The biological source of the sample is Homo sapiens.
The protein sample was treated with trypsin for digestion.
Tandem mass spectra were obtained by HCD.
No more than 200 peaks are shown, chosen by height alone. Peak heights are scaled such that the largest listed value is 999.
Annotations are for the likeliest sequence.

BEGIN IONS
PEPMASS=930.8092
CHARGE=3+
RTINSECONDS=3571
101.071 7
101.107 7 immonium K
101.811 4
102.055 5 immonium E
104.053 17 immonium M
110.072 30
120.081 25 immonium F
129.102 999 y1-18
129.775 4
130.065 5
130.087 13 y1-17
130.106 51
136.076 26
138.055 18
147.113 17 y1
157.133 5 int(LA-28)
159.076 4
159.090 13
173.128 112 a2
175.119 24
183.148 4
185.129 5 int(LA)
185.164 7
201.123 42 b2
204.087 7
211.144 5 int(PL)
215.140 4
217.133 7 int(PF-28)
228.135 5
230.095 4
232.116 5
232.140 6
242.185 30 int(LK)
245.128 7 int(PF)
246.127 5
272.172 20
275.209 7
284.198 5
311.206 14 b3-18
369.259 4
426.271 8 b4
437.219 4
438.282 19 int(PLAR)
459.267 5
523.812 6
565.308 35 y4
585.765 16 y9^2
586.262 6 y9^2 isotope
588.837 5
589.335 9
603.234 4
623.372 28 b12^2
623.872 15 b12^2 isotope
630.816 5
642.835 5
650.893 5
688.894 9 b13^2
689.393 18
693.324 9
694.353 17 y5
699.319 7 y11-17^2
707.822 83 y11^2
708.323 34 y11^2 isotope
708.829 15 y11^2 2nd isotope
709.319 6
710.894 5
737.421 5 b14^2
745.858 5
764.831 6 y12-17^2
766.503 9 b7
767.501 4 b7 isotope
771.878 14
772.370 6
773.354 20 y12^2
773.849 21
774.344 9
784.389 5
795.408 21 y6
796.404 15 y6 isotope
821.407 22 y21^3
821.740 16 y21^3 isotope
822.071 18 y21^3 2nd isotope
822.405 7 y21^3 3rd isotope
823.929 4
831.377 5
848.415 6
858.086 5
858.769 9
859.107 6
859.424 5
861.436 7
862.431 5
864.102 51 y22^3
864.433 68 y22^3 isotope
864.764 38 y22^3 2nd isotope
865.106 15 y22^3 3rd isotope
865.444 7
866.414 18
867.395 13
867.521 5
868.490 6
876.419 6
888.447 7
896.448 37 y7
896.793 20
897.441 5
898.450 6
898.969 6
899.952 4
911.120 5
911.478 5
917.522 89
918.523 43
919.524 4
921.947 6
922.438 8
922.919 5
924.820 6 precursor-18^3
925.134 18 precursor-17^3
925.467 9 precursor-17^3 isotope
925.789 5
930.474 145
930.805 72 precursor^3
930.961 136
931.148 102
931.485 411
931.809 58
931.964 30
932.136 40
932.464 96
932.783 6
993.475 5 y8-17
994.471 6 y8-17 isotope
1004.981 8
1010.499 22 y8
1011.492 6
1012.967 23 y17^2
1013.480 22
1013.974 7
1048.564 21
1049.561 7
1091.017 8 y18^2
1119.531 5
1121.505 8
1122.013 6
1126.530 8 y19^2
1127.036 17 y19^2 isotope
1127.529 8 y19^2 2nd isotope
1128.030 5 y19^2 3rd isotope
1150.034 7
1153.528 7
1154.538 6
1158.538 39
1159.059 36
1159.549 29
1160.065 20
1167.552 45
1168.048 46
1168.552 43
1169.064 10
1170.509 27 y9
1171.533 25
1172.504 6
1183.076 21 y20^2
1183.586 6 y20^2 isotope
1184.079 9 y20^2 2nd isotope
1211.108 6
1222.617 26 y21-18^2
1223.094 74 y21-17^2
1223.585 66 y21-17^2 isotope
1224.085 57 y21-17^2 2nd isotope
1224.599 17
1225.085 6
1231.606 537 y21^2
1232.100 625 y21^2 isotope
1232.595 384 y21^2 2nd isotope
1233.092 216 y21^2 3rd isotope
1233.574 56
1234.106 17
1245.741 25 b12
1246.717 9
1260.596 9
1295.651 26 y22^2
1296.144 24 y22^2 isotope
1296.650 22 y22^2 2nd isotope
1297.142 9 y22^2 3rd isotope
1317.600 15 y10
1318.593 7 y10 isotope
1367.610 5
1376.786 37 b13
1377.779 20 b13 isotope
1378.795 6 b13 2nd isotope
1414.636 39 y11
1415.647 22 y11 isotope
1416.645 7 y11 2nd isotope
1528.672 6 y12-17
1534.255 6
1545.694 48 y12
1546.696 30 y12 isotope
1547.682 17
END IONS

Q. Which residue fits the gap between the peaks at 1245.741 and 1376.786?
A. Measured gap 131.045 versus residue mass 131.040: a match to methionine (M).

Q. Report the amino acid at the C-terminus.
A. Lysine, symbol K.

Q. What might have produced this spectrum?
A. SLKPLARPPGLDMPFC[Carbamidomethyl]NTTEFRDK (0.99)